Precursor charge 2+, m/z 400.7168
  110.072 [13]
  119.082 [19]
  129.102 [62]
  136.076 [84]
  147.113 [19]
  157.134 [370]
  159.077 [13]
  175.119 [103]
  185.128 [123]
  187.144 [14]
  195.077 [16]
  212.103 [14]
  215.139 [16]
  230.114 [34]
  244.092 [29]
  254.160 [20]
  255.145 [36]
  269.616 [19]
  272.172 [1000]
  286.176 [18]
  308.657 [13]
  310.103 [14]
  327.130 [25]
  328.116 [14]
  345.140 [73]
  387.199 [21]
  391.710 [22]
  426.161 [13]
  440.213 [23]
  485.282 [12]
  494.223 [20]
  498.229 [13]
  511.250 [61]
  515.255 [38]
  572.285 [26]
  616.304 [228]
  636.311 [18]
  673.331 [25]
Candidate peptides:
  ALTQDPR - 0.99
Mods: none; Theoretical neutral mass: 799.4188 Da; Precursor error: +0.3 ppm; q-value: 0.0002; Protein: CCT-theta (BN1205_035610, A0A125YSE3)
Fragment annotation:
ion	m/z
y1	175.119
y2	272.172
y3	387.199
y4	515.255
y5	616.304
y5++	308.657
b2	185.128
b3	286.176
y2-H2O	254.160
y2-NH3	255.145
y4-NH3	498.229
b5-H2O	511.250
a2	157.134
precursor-H2O++	391.710
internal-LT-CO	187.144
internal-TQ-H2O	212.103
internal-LT	215.139
internal-TQ	230.114
internal-QD	244.092
internal-TQD-H2O	327.130
internal-TQD	345.140

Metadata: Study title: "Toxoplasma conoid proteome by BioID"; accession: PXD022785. Sample species: Toxoplasma gondii RH. Sample conditions: strain: RH Δku80 TATi; material: tachyzoites; treatment: biotin; dose: 150 µM; time: 24 h; medium: ED1 medium in human foreskin fibroblasts; extract: streptavidin pulldown. The proteins underwent trypsin digestion. Note that the instrument was Q Exactive.